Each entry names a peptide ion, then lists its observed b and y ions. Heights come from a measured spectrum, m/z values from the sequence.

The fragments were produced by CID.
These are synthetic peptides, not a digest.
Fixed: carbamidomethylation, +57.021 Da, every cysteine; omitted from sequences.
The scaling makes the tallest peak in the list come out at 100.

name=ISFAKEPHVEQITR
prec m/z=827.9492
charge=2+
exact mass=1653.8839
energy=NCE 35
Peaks
348.1918 <2> [b3]
419.2289 <5> [b4]
441.7432 <2> [y7²⁺]
490.2696 <2> [y8²⁺]
517.3093 <5> [y4]
547.3239 <4> [b5]
618.8384 <3> [y10²⁺]
646.3519 <8> [y5]
654.3569 <6> [y11²⁺]
676.3665 <25> [b6]
727.8912 <11> [y12²⁺]
745.4203 <5> [y6]
771.4072 <8> [y13²⁺]
882.4792 <4> [y7]
910.4781 <1> [b8]
979.5320 <100> [y8]
1009.5466 <4> [b9]
1108.5746 <30> [y9]
1138.5891 <3> [b10]
1236.6696 <6> [y10]
1307.7067 <2> [y11]
1379.7318 <1> [b12]
END

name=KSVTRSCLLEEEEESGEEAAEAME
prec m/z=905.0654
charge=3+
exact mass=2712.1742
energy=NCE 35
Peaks
279.1009 <3> [y2]
350.1380 <1> [y3]
523.2948 <6> [b9²⁺]
572.3515 <2> [b5]
587.8161 <5> [b10²⁺]
652.3373 <2> [b11²⁺]
716.8586 <7> [b12²⁺]
750.2974 <2> [y7]
781.3799 <7> [b13²⁺]
819.4141 <1> [b7]
845.9012 <11> [b14²⁺]
889.4173 <6> [b15²⁺]
917.9280 <3> [b16²⁺]
932.4982 <2> [b8]
936.3615 <2> [y9]
982.4493 <7> [b17²⁺]
1023.3936 <4> [y10]
1046.9706 <12> [b18²⁺]
1082.4891 <12> [b19²⁺]
1118.0077 <21> [b20²⁺]
1152.4362 <1> [y11]
1174.6249 <2> [b10]
1182.5291 <42> [b21²⁺]
1199.9967 <2> [y21²⁺]
1218.0476 <100> [b22²⁺]
1249.5309 <2> [y22²⁺]
1281.4788 <2> [y12]
1283.5677 <39> [b23²⁺]
1293.0469 <5> [y23²⁺]
1303.6675 <1> [b11]
1410.5214 <1> [y13]
1539.5640 <1> [y14]
END

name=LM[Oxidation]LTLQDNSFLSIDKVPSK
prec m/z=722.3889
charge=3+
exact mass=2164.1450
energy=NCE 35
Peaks
261.1267 <6> [b2]
331.1976 <5> [y3]
374.2108 <4> [b3]
430.2660 <2> [y4]
475.2585 <2> [b4]
558.3610 <3> [y5]
567.3319 <2> [y10²⁺]
588.3425 <2> [b5]
667.8694 <4> [y12²⁺]
673.3879 <3> [y6]
716.4011 <1> [b6]
786.4720 <1> [y7]
789.4121 <15> [y14²⁺]
831.4280 <2> [b7]
845.9542 <21> [y15²⁺]
868.4504 <2> [b15²⁺]
873.5040 <4> [y8]
896.4780 <42> [y16²⁺]
917.9846 <3> [b16²⁺]
945.4710 <6> [b8]
953.0200 <100> [y17²⁺]
986.5881 <2> [y9]
1026.5377 <4> [y18²⁺]
1032.5031 <1> [b9]
END

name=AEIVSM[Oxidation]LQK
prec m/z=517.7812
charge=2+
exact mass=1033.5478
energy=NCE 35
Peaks
147.1128 <1> [y1]
201.0870 <36> [b2]
275.1714 <5> [y2]
314.1711 <41> [b3]
388.2554 <6> [y3]
413.2395 <34> [b4]
417.7413 <46> [y7²⁺]
482.2626 <4> [y8²⁺]
500.2715 <13> [b5]
535.2908 <10> [y4]
622.3229 <100> [y5]
647.3069 <6> [b6]
721.3913 <87> [y6]
760.3909 <12> [b7]
834.4753 <75> [y7]
888.4495 <43> [b8]
END

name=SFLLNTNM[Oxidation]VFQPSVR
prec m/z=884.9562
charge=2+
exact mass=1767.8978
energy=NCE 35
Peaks
348.1918 <4> [b3]
361.2194 <2> [y3]
458.2722 <100> [y4]
461.2758 <3> [b4]
547.2766 <1> [y9²⁺]
575.3188 <2> [b5]
586.3307 <34> [y5]
597.8004 <1> [y10²⁺]
654.8219 <3> [y11²⁺]
676.3665 <3> [b6]
711.3639 <10> [y12²⁺]
733.3992 <30> [y6]
767.9059 <9> [y13²⁺]
790.4094 <12> [b7]
832.4676 <10> [y7]
841.4402 <2> [y14²⁺]
937.4448 <5> [b8]
979.5030 <5> [y8]
1036.5132 <12> [b9]
1093.5459 <12> [y9]
1183.5817 <16> [b10]
1194.5936 <12> [y10]
1308.6365 <19> [y11]
1311.6401 <81> [b11]
1421.7206 <3> [y12]
1495.7250 <1> [b13]
1594.7933 <5> [b14]
END

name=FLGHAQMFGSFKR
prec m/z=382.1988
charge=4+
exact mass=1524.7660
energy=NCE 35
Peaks
261.1598 <5> [b2]
357.8517 <1> [y9³⁺]
371.2057 <1> [y6²⁺]
403.5380 <4> [y10³⁺]
422.5451 <100> [y11³⁺]
436.7260 <2> [y7²⁺]
455.2401 <4> [b4]
460.2398 <42> [y12³⁺]
536.2739 <5> [y9²⁺]
END

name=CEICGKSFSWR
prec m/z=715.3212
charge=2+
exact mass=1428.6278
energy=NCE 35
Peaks
290.0805 <25> [b2]
341.6690 <2> [y5²⁺]
361.1983 <8> [y2]
374.6595 <1> [b6²⁺]
403.1646 <30> [b3]
418.1755 <2> [b7²⁺]
434.2272 <1> [y7²⁺]
448.2303 <25> [y3]
514.2426 <29> [y8²⁺]
535.2257 <3> [b9²⁺]
563.1953 <5> [b4]
570.7845 <43> [y9²⁺]
595.2987 <25> [y4]
620.2167 <4> [b5]
628.2654 <4> [b10²⁺]
635.3058 <9> [y10²⁺]
682.3307 <100> [y5]
748.3116 <6> [b6]
810.4257 <14> [y6]
835.3437 <7> [b7]
867.4471 <75> [y7]
982.4121 <6> [b8]
1027.4778 <81> [y8]
1069.4441 <3> [b9]
1140.5619 <31> [y9]
1255.5234 <4> [b10]
END

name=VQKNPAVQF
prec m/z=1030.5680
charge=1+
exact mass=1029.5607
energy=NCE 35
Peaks
294.1448 <1> [y2]
356.2292 <2> [b3]
393.2133 <3> [y3]
464.2504 <2> [y4]
470.2722 <20> [b4]
561.3031 <72> [y5]
567.3250 <3> [b5]
638.3621 <27> [b6]
675.3461 <23> [y6]
737.4304 <100> [b7]
803.4410 <37> [y7]
865.4890 <78> [b8]
931.4996 <1> [y8]
END

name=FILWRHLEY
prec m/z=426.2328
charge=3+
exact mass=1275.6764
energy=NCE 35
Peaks
182.0812 <7> [y1]
261.1598 <8> [b2]
452.2272 <3> [y6²⁺]
483.7873 <3> [b7²⁺]
508.7693 <100> [y7²⁺]
548.3085 <32> [b8²⁺]
565.3113 <9> [y8²⁺]
END

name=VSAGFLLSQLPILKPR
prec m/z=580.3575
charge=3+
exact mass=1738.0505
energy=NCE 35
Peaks
187.1077 <5> [b2]
272.1717 <1> [y2]
315.1663 <2> [b4]
362.2474 <23> [y6²⁺]
400.2667 <2> [y3]
418.7895 <7> [y7²⁺]
462.2347 <7> [b5]
482.8188 <11> [y8²⁺]
513.3508 <3> [y4]
526.3348 <41> [y9²⁺]
582.8768 <2> [y10²⁺]
639.4188 <38> [y11²⁺]
688.4028 <5> [b7]
712.9530 <15> [y12²⁺]
723.4875 <14> [y6]
741.4637 <64> [y13²⁺]
776.9823 <100> [y14²⁺]
820.4984 <85> [y15²⁺]
836.5717 <1> [y7]
903.4935 <2> [b9]
1016.5775 <4> [b10]
END

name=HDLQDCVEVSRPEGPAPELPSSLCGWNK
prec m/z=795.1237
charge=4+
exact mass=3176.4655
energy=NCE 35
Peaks
261.1557 <2> [y2]
385.1503 <1> [b6²⁺]
389.1892 <2> [y6²⁺]
434.6845 <1> [b7²⁺]
447.2350 <2> [y3]
476.2213 <1> [y8²⁺]
499.2058 <3> [b8²⁺]
504.2565 <8> [y4]
524.7477 <54> [y9²⁺]
541.5791 <1> [b14³⁺]
548.7401 <3> [b9²⁺]
573.9300 <3> [b15³⁺]
581.2897 <11> [y10²⁺]
592.2560 <3> [b10²⁺]
597.6091 <2> [b16³⁺]
609.2627 <4> [b5]
629.9600 <4> [b17³⁺]
645.8110 <2> [y11²⁺]
664.2872 <14> [y5]
665.6633 <5> [y18³⁺]
670.3066 <9> [b11²⁺]
672.9742 <14> [b18³⁺]
694.3373 <16> [y12²⁺]
694.6740 <19> [y19³⁺]
710.6689 <18> [b19³⁺]
718.8330 <4> [b12²⁺]
727.6968 <3> [y20³⁺]
729.8559 <4> [y13²⁺]
743.0198 <7> [b20³⁺]
769.2933 <17> [b6]
770.7109 <7> [y21³⁺]
772.0305 <9> [b21³⁺]
777.3712 <24> [y6]
778.3823 <17> [y14²⁺]
783.3543 <18> [b13²⁺]
803.7338 <2> [y22³⁺]
811.8650 <8> [b14²⁺]
838.7358 <4> [b23³⁺]
860.3914 <3> [b15²⁺]
864.4033 <17> [y7]
868.3618 <3> [b7]
871.4143 <5> [y16²⁺]
892.0794 <6> [b24³⁺]
895.9100 <92> [b16²⁺]
911.0865 <3> [b25³⁺]
919.9407 <3> [y17²⁺]
938.1058 <3> [y25³⁺]
944.4363 <4> [b17²⁺]
951.4353 <9> [y8]
973.1130 <9> [b26³⁺]
975.8005 <4> [y26³⁺]
997.4044 <6> [b8]
1008.9576 <88> [b18²⁺]
1011.1273 <13> [b27³⁺]
1014.1428 <1> [y27³⁺]
1041.5073 <2> [y19²⁺]
1048.4880 <48> [y9]
1065.4996 <100> [b19²⁺]
1091.0415 <3> [y20²⁺]
1096.4728 <2> [b9]
1157.5421 <3> [b21²⁺]
1161.5721 <2> [y10]
1183.5048 <1> [b10]
1201.0581 <2> [b22²⁺]
1257.6001 <2> [b23²⁺]
1290.6147 <1> [y11]
1366.1261 <2> [b25²⁺]
1387.6675 <1> [y12]
END

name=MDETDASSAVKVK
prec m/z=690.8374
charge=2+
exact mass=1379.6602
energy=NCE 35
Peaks
246.1812 <12> [y2]
247.0747 <20> [b2]
374.2762 <25> [y3]
376.1173 <20> [b3]
395.2451 <3> [y8²⁺]
452.7585 <4> [y9²⁺]
473.3446 <16> [y4]
477.1650 <8> [b4]
503.2824 <16> [y10²⁺]
544.3817 <18> [y5]
568.2504 <100> [b11²⁺]
592.1919 <23> [b5]
617.7846 <5> [b12²⁺]
625.3171 <37> [y12²⁺]
631.4138 <43> [y6]
663.2290 <11> [b6]
718.4457 <78> [y7]
750.2610 <5> [b7]
789.4828 <89> [y8]
837.2931 <3> [b8]
904.5098 <82> [y9]
908.3302 <7> [b9]
1005.5575 <68> [y10]
1007.3986 <18> [b10]
1134.6001 <20> [y11]
1135.4935 <13> [b11]
1234.5620 <33> [b12]
1249.6271 <12> [y12]
END

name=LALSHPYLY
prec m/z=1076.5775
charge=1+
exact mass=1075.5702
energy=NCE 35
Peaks
522.3035 <29> [b5]
555.2813 <14> [y4]
619.3562 <6> [b6]
692.3402 <4> [y5]
779.3723 <6> [y6]
782.4196 <29> [b7]
892.4564 <6> [y7]
895.5036 <100> [b8]
963.4935 <2> [y8]
END